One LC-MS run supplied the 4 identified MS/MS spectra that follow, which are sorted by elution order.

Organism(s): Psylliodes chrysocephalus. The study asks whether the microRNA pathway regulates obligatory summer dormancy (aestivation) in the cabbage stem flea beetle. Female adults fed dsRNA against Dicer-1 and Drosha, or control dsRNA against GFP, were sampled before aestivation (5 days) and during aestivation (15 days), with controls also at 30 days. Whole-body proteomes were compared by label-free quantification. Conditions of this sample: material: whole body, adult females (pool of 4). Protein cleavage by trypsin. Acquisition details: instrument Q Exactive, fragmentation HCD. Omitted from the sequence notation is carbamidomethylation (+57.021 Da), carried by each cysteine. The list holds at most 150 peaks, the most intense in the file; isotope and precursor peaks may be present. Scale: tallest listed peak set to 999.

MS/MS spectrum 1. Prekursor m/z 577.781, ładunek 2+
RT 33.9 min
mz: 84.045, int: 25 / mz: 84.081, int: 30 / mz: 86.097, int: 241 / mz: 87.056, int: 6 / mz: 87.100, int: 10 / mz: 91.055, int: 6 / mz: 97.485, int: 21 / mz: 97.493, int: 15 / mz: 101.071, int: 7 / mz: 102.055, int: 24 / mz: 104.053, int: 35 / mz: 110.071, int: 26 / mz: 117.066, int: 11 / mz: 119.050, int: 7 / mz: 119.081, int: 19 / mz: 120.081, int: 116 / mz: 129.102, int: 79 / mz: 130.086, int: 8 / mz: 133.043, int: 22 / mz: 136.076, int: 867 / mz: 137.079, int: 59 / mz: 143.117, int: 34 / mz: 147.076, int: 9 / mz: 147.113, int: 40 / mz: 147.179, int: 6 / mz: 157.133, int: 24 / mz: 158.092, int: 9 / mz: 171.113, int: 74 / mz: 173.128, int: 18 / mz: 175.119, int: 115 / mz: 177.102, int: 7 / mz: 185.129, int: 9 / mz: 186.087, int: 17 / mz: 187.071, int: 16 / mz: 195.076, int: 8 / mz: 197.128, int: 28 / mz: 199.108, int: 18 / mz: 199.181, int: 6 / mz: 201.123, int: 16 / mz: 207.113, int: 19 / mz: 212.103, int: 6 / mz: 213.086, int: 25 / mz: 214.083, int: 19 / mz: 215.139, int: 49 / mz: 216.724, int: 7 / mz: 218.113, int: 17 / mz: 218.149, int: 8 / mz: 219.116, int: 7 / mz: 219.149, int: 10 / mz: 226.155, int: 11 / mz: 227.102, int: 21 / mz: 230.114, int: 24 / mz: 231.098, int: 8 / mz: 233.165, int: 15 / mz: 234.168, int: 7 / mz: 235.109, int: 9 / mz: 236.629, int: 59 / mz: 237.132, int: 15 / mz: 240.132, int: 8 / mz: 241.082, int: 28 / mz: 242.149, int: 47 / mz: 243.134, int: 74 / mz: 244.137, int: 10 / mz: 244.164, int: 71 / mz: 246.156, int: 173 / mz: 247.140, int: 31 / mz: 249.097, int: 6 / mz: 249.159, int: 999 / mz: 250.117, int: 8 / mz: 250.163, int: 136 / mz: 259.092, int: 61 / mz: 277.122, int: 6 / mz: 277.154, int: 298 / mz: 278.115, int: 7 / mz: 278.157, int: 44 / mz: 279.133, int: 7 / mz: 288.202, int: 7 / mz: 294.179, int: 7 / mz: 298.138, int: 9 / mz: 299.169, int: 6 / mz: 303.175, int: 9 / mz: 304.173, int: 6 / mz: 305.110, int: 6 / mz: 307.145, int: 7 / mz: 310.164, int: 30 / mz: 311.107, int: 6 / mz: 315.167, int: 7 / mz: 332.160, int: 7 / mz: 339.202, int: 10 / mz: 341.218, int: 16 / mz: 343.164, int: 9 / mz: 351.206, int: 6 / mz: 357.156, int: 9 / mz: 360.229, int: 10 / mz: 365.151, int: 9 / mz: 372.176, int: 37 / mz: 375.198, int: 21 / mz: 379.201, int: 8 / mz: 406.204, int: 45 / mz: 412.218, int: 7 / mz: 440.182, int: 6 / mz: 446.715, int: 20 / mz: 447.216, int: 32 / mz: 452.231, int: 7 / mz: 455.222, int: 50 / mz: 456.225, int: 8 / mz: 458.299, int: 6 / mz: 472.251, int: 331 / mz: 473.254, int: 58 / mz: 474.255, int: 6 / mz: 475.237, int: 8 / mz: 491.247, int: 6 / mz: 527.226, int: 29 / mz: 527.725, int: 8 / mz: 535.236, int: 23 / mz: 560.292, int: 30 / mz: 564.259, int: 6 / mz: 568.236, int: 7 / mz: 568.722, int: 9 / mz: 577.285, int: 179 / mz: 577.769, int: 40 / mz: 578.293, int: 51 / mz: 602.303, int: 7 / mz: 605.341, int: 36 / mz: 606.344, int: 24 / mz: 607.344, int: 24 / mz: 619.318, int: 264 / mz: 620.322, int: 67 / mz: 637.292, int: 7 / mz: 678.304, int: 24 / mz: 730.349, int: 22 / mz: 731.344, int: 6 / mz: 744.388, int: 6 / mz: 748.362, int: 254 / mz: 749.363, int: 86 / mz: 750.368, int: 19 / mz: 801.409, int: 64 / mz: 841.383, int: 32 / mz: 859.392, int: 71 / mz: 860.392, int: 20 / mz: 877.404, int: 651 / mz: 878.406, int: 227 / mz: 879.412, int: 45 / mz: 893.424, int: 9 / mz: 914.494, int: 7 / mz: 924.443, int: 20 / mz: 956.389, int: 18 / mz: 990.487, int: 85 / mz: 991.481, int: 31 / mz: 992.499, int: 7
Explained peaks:
a2: 249.159
immonium Y: 136.076
y7: 877.404
y4: 472.251
b2: 277.154
y5: 619.318
y6: 748.362
immonium L/I: 86.097
y7 isotope: 878.406
y2: 246.156
a2 isotope: 250.163
immonium F: 120.081
y1: 175.119
y6 isotope: 749.363
y8: 990.487
internal LE: 243.134
y7-H2O: 859.392
y5 isotope: 620.322
internal EE: 259.092
immonium Y isotope: 137.079
y4 2+: 236.629
y4 isotope: 473.254
y4-NH3: 455.222
internal LE-CO: 215.139
y7 2nd isotope: 879.412
b2 isotope: 278.157
internal LEE: 372.176
y5 2+: 310.164
internal EE-H2O: 241.082
immonium E-H2O: 84.045
immonium E: 102.055
b4: 535.236
y6-H2O: 730.349
y3: 375.198
internal PE: 227.102
y7-H2O isotope: 860.392
y6 2nd isotope: 750.368
internal PE-CO: 199.108
y4 2+ isotope: 237.132
internal LE isotope: 244.137
immonium L/I isotope: 87.100
internal PEA: 298.138
y1-NH3: 158.092
y4-NH3 isotope: 456.225
internal EE-CO: 231.098
y4 2nd isotope: 474.255
First choice: YLEEFPEAR at M+1
Est. probability: 0.99
Bonds covered: 8 of 8

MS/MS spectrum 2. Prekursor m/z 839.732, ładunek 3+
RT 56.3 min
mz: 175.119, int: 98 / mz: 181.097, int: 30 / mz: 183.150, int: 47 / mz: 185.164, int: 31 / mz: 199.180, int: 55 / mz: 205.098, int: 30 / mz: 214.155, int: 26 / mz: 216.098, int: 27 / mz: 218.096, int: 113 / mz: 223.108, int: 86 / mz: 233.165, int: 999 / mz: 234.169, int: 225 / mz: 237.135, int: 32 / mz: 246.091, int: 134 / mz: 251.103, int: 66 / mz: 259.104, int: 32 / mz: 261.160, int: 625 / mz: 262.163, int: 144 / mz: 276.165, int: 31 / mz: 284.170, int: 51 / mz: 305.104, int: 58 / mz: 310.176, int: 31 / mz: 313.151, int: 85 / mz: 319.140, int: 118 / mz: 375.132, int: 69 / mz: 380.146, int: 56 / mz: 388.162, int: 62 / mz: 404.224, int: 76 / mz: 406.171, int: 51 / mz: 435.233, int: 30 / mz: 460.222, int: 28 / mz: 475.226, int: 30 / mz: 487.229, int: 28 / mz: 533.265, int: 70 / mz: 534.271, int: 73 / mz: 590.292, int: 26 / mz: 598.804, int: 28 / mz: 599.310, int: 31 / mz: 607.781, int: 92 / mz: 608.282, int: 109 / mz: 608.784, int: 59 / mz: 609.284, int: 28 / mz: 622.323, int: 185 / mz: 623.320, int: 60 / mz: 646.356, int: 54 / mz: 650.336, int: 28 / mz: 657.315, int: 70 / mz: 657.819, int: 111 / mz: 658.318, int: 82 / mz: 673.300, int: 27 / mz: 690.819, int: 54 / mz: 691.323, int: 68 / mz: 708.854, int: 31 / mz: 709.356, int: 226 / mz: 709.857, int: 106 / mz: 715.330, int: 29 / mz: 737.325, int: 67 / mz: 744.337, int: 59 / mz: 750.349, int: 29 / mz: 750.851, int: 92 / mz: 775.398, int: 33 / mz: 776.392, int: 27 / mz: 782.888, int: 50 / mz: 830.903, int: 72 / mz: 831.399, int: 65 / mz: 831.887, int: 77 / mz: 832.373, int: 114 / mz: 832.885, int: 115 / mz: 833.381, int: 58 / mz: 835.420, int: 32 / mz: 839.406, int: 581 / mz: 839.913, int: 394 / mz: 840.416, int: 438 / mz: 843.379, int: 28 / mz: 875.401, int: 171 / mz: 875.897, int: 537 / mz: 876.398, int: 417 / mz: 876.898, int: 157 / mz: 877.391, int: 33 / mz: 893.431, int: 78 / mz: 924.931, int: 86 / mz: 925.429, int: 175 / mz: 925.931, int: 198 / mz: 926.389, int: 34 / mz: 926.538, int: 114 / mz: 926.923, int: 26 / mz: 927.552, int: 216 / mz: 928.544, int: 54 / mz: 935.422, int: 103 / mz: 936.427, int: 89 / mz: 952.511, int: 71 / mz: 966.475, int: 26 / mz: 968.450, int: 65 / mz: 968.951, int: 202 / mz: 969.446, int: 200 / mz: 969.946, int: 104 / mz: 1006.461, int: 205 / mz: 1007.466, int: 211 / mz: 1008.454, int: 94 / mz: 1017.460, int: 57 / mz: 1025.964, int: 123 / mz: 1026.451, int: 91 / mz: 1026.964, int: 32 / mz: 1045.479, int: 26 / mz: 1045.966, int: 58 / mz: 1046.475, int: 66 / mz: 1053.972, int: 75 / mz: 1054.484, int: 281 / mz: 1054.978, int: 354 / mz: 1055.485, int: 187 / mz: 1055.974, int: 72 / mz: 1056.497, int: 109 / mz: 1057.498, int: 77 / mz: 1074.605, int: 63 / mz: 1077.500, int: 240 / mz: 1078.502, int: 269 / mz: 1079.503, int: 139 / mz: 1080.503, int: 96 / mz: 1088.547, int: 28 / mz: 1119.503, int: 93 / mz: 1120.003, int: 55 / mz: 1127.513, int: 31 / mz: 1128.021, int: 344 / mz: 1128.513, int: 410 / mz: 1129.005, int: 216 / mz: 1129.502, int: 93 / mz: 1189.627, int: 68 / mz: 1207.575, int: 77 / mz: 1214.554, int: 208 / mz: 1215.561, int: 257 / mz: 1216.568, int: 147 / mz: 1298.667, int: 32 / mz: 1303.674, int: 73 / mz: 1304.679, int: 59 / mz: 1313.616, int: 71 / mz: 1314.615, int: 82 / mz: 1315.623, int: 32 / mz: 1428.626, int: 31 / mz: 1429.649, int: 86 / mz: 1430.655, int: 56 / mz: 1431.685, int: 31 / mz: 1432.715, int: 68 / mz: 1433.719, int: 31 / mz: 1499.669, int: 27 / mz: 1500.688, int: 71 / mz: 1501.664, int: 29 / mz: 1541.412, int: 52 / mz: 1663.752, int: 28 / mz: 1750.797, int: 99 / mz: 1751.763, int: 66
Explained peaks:
a2: 233.165
b2: 261.160
y15 2+ isotope: 875.897
y15 2+ 2nd isotope: 876.398
y20 2+ isotope: 1128.021
y9 isotope: 1078.502
y10 isotope: 1215.561
y9: 1077.500
a2 isotope: 234.169
y8 isotope: 1007.466
y10: 1214.554
y8: 1006.461
y17 2+ isotope: 968.951
y17 2+ 2nd isotope: 969.446
y16 2+ 2nd isotope: 925.931
y16 2+ isotope: 925.429
y15 2+: 875.401
y15 2+ 3rd isotope: 876.898
y10 2nd isotope: 1216.568
b2 isotope: 262.163
y9 2nd isotope: 1079.503
internal FGN: 319.140
y11 2+ isotope: 657.819
y10 2+ isotope: 608.282
y17 2+ 3rd isotope: 969.946
y7: 935.422
y1: 175.119
y9 3rd isotope: 1080.503
y13 2+ isotope: 750.851
y10 2+: 607.781
y7 isotope: 936.427
y16 2+: 924.931
y11 2+ 2nd isotope: 658.318
y11 isotope: 1314.615
y14 2+: 831.887
y3: 404.224
y19 2+: 1053.972
y4 isotope: 534.271
y11: 1313.616
y4: 533.265
y11 2+: 657.315
y17 2+: 968.450
y10 2+ 2nd isotope: 608.784
y5: 646.356
internal FGNS: 406.171
b17-NH3 2+: 926.389
y6: 775.398
y11 2nd isotope: 1315.623
internal GNS: 259.104
y20 2+: 1127.513
y2: 276.165
y13 2+: 750.349
y10 2+ 3rd isotope: 609.284
y13: 1499.669
y19-NH3 2+: 1045.479
First choice: FLFGNSVSYADVHAACEIEQTR at M+3
Est. probability: 0.85
Next best: FLFGN(+0.98)SVSYADVHAACEIEQTR at M+2 (prob. 0.10)
Bonds covered: 18 of 21

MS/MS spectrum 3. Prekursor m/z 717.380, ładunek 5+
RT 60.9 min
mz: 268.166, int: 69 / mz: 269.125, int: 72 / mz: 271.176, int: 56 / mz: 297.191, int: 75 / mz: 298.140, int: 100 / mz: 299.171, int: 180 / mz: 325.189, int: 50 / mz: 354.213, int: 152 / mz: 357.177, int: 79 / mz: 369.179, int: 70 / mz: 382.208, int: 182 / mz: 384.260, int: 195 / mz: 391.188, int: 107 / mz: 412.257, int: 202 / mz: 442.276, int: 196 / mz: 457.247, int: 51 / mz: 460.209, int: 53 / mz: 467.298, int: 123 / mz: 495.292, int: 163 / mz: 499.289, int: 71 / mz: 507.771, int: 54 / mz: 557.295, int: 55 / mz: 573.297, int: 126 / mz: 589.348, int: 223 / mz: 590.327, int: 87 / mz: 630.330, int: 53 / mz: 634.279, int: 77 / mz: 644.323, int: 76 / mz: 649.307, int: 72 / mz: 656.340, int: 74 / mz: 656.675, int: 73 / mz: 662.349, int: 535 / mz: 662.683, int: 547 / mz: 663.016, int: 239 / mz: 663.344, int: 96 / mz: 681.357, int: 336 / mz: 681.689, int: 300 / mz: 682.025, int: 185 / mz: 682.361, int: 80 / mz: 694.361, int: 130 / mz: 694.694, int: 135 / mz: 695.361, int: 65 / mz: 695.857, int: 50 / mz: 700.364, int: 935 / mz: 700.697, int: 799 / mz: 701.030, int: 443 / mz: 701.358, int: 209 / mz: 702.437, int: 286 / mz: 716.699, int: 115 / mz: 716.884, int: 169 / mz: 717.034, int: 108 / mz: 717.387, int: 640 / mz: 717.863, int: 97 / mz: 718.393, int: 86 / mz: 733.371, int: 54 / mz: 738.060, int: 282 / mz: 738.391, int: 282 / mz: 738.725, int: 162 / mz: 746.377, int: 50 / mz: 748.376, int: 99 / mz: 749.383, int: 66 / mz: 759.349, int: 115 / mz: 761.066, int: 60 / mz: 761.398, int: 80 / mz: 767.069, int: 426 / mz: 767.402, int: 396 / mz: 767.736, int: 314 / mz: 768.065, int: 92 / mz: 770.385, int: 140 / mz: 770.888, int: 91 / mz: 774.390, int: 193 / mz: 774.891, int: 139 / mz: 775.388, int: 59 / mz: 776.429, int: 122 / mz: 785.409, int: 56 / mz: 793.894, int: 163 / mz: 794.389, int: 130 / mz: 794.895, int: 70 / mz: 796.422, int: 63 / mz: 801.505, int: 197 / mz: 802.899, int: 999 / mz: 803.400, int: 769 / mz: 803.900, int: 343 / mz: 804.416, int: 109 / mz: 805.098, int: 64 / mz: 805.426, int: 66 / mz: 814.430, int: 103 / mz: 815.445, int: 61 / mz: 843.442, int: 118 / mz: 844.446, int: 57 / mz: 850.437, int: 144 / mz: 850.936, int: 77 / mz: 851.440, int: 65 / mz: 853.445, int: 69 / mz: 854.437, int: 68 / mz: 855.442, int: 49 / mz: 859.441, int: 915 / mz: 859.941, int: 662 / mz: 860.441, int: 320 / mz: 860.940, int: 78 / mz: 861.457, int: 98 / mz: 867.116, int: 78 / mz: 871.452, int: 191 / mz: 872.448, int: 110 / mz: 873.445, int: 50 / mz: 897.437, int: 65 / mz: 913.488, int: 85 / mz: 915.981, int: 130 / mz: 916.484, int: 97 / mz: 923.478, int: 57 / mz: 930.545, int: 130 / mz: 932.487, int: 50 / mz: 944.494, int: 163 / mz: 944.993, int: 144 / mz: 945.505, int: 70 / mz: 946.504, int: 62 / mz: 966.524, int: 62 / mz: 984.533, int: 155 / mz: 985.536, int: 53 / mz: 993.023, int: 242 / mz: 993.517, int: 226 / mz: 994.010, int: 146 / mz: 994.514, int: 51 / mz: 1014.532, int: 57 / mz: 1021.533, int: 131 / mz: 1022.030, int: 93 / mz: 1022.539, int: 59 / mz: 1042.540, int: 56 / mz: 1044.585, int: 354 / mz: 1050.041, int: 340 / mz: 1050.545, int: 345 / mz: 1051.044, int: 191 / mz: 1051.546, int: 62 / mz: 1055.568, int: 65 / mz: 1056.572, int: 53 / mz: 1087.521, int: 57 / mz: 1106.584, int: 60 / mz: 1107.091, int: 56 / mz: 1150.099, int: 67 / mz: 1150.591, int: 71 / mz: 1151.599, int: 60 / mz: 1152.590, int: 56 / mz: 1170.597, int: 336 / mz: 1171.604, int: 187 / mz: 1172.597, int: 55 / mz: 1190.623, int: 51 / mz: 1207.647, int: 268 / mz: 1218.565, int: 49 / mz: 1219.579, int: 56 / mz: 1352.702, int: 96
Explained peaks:
y15 2+: 802.899
y21 3+: 700.364
y16 2+: 859.441
y21 3+ isotope: 700.697
y15 2+ isotope: 803.400
y16 2+ isotope: 859.941
y19 3+ isotope: 662.683
y19 3+: 662.349
y21 3+ 2nd isotope: 701.030
y23 3+: 767.069
y23 3+ isotope: 767.402
y21 2+ isotope: 1050.545
y15 2+ 2nd isotope: 803.900
y21 2+: 1050.041
y20 3+: 681.357
b13: 1170.597
y16 2+ 2nd isotope: 860.441
y23 3+ 2nd isotope: 767.736
y20 3+ isotope: 681.689
y22 3+ isotope: 738.391
y22 3+: 738.060
y19 2+: 993.023
y19 3+ 2nd isotope: 663.016
y19 2+ isotope: 993.517
y21 3+ 3rd isotope: 701.358
b5: 412.257
a5: 384.260
y14 2+: 774.390
b10: 871.452
y21 2+ 2nd isotope: 1051.044
b13 isotope: 1171.604
y20 3+ 2nd isotope: 682.025
b4: 299.171
y18 2+: 944.494
internal PGLLGG: 495.292
y15-H2O 2+: 793.894
y22 3+ 2nd isotope: 738.725
b11: 984.533
y19 2+ 2nd isotope: 994.010
y16-H2O 2+: 850.437
y18 2+ isotope: 944.993
y14 2+ isotope: 774.891
y20 2+: 1021.533
y17 2+: 915.981
y15-H2O 2+ isotope: 794.389
y16 3+: 573.297
y7: 776.429
b10 isotope: 872.448
b9: 814.430
y17 2+ isotope: 916.484
b15-H2O: 1352.702
y20 2+ isotope: 1022.030
y23 3+ 3rd isotope: 768.065
y5: 590.327
y8: 913.488
y20 3+ 3rd isotope: 682.361
internal GLAD: 357.177
y16 2+ 3rd isotope: 860.940
y16-H2O 2+ isotope: 850.936
internal GGPG: 269.125
y23 2+ isotope: 1150.591
b6: 499.289
y15-H2O 2+ 2nd isotope: 794.895
internal PGL: 268.166
b10-H2O: 853.445
y23 2+: 1150.099
y16-H2O 2+ 2nd isotope: 851.440
b12: 1055.568
b9-H2O: 796.422
y21 2+ 3rd isotope: 1051.546
b11-H2O: 966.524
y22 2+: 1106.584
y14 2+ 2nd isotope: 775.388
y20 2+ 2nd isotope: 1022.539
y9: 1014.532
y22 2+ isotope: 1107.091
a4: 271.176
b13 2nd isotope: 1172.597
y9 2+: 507.771
b12 isotope: 1056.572
b11 isotope: 985.536
y19 2+ 3rd isotope: 994.514
y8 2+: 457.247
internal LGGP: 325.189
b10 2nd isotope: 873.445
First choice: GALGLSSDLGLADISLGGPGLLGGTHTHTHSVSTINR at M+1
Est. probability: 0.99
Bonds covered: 22 of 36

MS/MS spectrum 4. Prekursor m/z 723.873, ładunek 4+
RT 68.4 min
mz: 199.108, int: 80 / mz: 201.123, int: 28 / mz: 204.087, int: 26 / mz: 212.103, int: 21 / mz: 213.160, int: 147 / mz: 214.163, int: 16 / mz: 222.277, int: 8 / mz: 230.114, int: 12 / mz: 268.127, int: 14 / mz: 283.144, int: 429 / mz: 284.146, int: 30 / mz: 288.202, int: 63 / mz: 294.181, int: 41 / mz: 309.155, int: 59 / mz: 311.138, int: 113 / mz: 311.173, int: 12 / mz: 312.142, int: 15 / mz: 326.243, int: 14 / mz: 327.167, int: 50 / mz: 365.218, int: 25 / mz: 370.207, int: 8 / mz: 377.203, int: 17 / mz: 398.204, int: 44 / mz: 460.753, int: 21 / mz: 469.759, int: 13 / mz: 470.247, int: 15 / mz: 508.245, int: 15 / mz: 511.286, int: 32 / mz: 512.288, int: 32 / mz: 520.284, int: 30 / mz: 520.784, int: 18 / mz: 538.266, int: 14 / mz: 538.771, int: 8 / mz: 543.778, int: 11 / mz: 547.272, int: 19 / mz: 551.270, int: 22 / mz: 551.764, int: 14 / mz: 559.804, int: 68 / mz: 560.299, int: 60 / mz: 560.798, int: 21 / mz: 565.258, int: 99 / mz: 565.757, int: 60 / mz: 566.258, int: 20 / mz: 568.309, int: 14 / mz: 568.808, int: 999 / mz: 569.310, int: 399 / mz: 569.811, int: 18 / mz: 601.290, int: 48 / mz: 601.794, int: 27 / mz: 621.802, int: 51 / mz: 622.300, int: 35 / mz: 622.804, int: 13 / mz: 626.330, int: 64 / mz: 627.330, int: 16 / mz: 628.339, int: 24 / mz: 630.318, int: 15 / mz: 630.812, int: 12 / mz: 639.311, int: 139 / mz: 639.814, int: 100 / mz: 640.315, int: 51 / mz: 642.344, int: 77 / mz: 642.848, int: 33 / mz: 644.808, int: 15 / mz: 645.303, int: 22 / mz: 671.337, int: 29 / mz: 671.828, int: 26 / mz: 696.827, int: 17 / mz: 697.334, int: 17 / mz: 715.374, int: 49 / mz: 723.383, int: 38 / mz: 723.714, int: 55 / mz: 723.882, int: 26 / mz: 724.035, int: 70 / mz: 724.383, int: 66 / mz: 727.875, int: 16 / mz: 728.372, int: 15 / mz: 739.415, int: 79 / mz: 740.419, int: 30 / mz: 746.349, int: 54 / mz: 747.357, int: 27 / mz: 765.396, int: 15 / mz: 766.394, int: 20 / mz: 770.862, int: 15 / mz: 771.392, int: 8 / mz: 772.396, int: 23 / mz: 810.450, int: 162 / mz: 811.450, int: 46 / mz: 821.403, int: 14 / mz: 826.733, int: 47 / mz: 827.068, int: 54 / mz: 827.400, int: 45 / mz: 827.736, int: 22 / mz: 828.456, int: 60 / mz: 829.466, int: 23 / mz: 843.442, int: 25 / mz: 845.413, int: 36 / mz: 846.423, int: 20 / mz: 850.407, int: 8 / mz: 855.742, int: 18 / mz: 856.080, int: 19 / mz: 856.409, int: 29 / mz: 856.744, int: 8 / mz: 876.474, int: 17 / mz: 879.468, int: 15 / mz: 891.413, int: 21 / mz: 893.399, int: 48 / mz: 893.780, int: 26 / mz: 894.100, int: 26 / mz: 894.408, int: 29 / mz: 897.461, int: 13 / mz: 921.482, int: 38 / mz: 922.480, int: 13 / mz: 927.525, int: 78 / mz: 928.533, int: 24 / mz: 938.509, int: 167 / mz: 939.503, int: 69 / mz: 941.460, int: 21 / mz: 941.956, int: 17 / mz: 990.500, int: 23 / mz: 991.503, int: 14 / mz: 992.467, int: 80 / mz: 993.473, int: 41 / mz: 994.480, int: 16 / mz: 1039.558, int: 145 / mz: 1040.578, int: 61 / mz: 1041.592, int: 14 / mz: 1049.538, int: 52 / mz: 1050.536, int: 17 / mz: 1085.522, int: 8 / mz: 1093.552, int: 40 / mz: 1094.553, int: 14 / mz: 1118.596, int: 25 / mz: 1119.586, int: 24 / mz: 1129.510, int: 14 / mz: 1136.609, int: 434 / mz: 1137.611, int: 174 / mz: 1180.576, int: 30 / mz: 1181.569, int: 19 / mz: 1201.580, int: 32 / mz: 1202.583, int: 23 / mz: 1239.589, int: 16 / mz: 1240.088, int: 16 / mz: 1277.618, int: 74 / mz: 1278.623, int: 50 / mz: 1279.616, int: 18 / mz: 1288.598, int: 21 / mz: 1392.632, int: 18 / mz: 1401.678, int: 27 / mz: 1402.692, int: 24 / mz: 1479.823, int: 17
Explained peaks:
b2: 213.160
y11 2+: 639.311
y11 2+ isotope: 639.814
y11: 1277.618
y21 3+ isotope: 827.068
y6: 746.349
y11 2+ 2nd isotope: 640.315
y11 isotope: 1278.623
y21 3+: 826.733
y21 3+ 2nd isotope: 827.400
y9: 1093.552
y7: 845.413
y10: 1180.576
y22 3+ 2nd isotope: 856.409
y6 isotope: 747.357
y5: 645.303
y21 3+ 3rd isotope: 827.736
b17-NH3 2+: 941.460
y15 2+: 891.413
y7 isotope: 846.423
y22 3+ isotope: 856.080
y10 isotope: 1181.569
y9 2+: 547.272
y11 2nd isotope: 1279.616
y12: 1392.632
y22 3+: 855.742
b17-NH3 2+ isotope: 941.956
y12 2+: 696.827
y12 2+ isotope: 697.334
y3: 377.203
b2 isotope: 214.163
y21 2+: 1239.589
y21 2+ isotope: 1240.088
y11-H2O 2+: 630.318
y4: 508.245
y9 isotope: 1094.553
b3: 326.243
y9-H2O 2+: 538.266
y9-H2O 2+ isotope: 538.771
y22 3+ 3rd isotope: 856.744
First choice: IVLSPNVKEELEFDPSTFVTHMTEK at M+2
Est. probability: 0.98
Bonds covered: 13 of 24